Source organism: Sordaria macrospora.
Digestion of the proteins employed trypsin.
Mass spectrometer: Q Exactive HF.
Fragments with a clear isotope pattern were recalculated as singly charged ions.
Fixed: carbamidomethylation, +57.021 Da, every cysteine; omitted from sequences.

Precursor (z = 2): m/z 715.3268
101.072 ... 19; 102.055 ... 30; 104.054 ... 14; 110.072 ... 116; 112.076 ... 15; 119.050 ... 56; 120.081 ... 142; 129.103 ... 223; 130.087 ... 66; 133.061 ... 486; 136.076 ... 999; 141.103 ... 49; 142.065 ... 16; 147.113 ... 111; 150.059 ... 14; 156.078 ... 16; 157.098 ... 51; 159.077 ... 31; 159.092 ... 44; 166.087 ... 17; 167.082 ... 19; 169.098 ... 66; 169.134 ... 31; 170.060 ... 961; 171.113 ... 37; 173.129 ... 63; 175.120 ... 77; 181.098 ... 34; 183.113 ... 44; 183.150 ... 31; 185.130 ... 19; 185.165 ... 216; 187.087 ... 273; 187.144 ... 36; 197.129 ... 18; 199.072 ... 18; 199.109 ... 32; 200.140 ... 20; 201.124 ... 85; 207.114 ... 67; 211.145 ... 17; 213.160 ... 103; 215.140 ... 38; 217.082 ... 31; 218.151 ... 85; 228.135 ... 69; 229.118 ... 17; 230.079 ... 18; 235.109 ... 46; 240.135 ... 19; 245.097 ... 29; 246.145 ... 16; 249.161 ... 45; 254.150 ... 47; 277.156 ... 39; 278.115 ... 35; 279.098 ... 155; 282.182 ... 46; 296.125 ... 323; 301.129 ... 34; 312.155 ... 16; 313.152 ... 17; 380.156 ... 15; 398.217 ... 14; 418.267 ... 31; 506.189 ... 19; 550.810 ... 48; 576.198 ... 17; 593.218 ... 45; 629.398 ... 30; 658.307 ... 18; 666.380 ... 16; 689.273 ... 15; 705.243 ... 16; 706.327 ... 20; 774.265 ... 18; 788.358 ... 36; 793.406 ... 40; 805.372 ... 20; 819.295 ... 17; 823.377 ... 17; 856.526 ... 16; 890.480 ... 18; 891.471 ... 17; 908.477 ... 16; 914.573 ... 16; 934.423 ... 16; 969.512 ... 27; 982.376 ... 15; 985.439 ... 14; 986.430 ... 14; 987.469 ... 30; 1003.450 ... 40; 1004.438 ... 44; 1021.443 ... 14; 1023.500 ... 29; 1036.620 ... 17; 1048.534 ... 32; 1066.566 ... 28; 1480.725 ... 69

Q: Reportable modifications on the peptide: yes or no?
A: No, nothing to report.

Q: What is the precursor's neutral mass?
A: Take the m/z, subtract 1.00728, multiply what remains by 2, and you get 1428.639 Da.

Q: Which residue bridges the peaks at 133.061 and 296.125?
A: Taking the difference yields 163.064, in agreement with tyrosine (Y), residue mass 163.063.

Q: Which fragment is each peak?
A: {"133.061": "y_1", "296.125": "y_2", "213.160": "b_2", "658.307": "b_6", "805.372": "b_7", "934.423": "b_8", "1021.443": "b_9", "278.115": "y_2-H2O", "279.098": "y_2-NH3", "282.182": "b_3-H2O", "185.165": "a_2", "706.327": "precursor-H2O 2+", "506.189": "internal EDNF", "102.055": "immonium E", "120.081": "immonium F", "136.076": "immonium Y"}

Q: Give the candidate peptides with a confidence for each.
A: VLSEDNFESLYN
Posterior probability: 99%

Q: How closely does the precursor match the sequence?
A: Against the calculated m/z of 715.3277, the error is -1.3 ppm.